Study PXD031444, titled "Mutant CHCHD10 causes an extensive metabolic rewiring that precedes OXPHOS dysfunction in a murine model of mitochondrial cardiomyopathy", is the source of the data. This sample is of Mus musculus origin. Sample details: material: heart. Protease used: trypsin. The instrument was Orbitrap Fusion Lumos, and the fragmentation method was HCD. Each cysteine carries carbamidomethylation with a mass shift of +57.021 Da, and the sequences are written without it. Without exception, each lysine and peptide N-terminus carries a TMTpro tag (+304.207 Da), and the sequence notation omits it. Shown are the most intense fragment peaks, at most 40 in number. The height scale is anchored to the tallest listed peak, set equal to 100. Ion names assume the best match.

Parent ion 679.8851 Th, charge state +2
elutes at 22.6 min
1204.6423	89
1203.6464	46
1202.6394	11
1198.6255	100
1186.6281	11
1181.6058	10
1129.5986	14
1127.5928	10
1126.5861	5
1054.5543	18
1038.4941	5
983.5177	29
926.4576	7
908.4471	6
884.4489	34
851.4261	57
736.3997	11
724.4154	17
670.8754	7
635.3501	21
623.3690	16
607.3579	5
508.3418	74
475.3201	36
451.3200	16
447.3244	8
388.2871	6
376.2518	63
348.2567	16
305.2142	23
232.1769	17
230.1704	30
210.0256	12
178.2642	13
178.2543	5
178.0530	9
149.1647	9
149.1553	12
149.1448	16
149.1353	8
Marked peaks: 451.3200: y1; 508.3418: y2; 623.3690: y3; 724.4154: y4; 884.4489: y5; 983.5177: y6; 376.2518: b1; 475.3201: b2; 635.3501: b3; 736.3997: b4; 851.4261: b5; 908.4471: b6; 348.2567: a1; 447.3244: a2; 607.3579: a3; 670.8754: p-H2O++; 305.2142: tag ion
Candidate: AVCTDGK
Estimated confidence: 0.99
Chemical formula: C45[13C]14H101N11[15N]4O18S | Calculated monoisotopic mass: 1357.7521 Da | Precursor error: +2.6 ppm | Cleavages seen: 6 of 6 | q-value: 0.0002 | From protein: Coenzyme Q-binding protein COQ10 homolog B, mitochondrial (Coq10a, E9Q3H6) | Residues: 171-177 | Protein's organism: Mus musculus | Precursor neutral mass: 1357.756 Da